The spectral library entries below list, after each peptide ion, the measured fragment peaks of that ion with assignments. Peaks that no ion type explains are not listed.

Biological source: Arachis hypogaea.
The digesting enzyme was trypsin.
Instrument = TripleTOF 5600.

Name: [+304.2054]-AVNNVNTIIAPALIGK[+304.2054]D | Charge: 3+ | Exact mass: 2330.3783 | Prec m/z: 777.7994
Peak m/z	rel. int.	Annotation
240.134	18	int APA
282.179	50	int IAP
305.210	44	tag ion
376.249	100	b1
475.310	50	b2
589.362	28	b3
623.368	76	y3
703.395	100	b4
736.438	33	y4
802.463	22	b5
916.527	24	b6
999.557	48	b7-H2O
1017.561	51	b7
1017.625	62	y7
$$$$
Probability: 0.99

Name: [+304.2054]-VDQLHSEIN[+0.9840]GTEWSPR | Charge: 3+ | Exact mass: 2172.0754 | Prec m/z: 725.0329
Peak m/z	rel. int.	Annotation
110.071	93	imm. H
159.090	14	imm. W
175.117	11	y1
225.098	8	int HS
255.146	23	y2-NH3
272.173	15	y2
359.203	10	y3
404.277	43	b1
519.307	79	b2
545.293	18	y4
619.364	9	a3
647.367	100	b3
760.447	60	b4
832.399	83	y7
897.499	13	b5
947.411	21	y8
966.535	9	b6-H2O
984.541	13	b6
1060.512	17	y9
1095.583	10	b7-H2O
1113.584	17	b7
$$$$
Probability: 0.99